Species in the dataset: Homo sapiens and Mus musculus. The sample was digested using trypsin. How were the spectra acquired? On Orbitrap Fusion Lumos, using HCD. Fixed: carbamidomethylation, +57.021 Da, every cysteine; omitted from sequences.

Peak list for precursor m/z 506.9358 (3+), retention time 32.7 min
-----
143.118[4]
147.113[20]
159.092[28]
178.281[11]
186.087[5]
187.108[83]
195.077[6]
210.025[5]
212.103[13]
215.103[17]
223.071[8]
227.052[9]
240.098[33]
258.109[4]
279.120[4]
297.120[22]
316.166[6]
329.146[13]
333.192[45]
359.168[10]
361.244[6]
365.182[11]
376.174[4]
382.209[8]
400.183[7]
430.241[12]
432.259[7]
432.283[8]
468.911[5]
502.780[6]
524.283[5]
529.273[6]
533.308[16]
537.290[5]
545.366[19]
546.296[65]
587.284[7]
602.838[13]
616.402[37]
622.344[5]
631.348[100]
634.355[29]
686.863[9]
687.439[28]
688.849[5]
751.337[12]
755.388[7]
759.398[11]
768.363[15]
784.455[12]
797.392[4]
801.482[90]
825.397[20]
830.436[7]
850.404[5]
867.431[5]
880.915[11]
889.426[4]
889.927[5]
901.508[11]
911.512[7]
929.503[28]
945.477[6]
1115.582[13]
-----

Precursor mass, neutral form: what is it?
(m/z − 1.00728) × 3 = 1517.786 Da.

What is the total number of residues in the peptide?
13 residues in total.

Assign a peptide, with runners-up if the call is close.
EQGLSRDVTTVWK
Confidence: confident

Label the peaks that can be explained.
- y1 +K, 147.113
- y2 +W, 333.192
- y3 +V, 432.259
- y4 +T, 533.308
- y5 +T, 634.355
- y8^2 +RDV, 502.780
- y9^2 +S, 546.296
- y10^2 +L, 602.838
- y11^2 +G, 631.348
- b2 +EQ, 258.109
- y2-NH3, 316.166
- y7-H2O, 830.436
- y9-H2O^2, 537.290
- y11-H2O^2, 622.344
- y12-NH3^2, 686.863
- b2-H2O, 240.098
- b3-H2O, 297.120
- b7-H2O, 768.363
- b8-H2O, 867.431
- internal QG, 186.087
- internal DV-CO, 187.108
- internal DV, 215.103
- internal SRD, 359.168
- W immonium, 159.092

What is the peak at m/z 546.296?
Identity of m/z 546.296: y9^2 - the last 9 residues (SRDVTTVWK), charge 2+.

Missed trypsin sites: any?
1, namely after R6.

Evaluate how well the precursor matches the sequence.
The calculated m/z equals 506.9352; accordingly, the error equals +1.2 ppm.

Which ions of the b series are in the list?
b2.